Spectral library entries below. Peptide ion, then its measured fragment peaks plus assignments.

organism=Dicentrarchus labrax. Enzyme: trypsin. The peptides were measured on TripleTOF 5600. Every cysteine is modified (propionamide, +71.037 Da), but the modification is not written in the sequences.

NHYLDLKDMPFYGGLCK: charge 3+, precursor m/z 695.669
129.105 9
130.100 4
136.073 5 immonium Y
166.061 4
199.106 4
201.119 4
207.088 4
216.133 4
217.136 5
224.115 4 a2
235.085 28 b2-NH3
245.137 7
252.110 46 b2
288.141 4 LC internal
321.163 18 y2
339.195 9
403.157 5
415.174 21 b3
434.229 9 b7-NH3^2
478.247 16 y8^2
494.249 5
500.252 14 b8^2
522.240 7 PFYGG internal
548.287 49 y5
565.763 9 b9^2
585.320 12
626.258 11 b5-NH3
643.283 44 b5
657.653 9 y16^3
689.997 23 parent-NH3^3
693.534 9
711.350 32 y6
721.862 23 y12^2
748.397 7
756.375 18 b6
835.922 16 y14^2
858.414 33 y7
879.443 7
895.402 5
917.441 23 y15^2
937.459 5
955.473 100 y8
956.489 7
969.961 5 b16^2
976.499 5
981.469 5 b8-H2O
981.534 11
999.485 9 b8
1054.537 7
1086.511 18 y9
1086.796 4
1089.549 4
1097.762 4
1102.547 5
1113.500 4 b9-NH3
1128.571 4
1130.549 5 b9
1201.542 39 y10
1204.670 4
1237.563 4
1286.639 4
1389.735 19
1475.712 13
2085.999 14
Confidence in the match: secure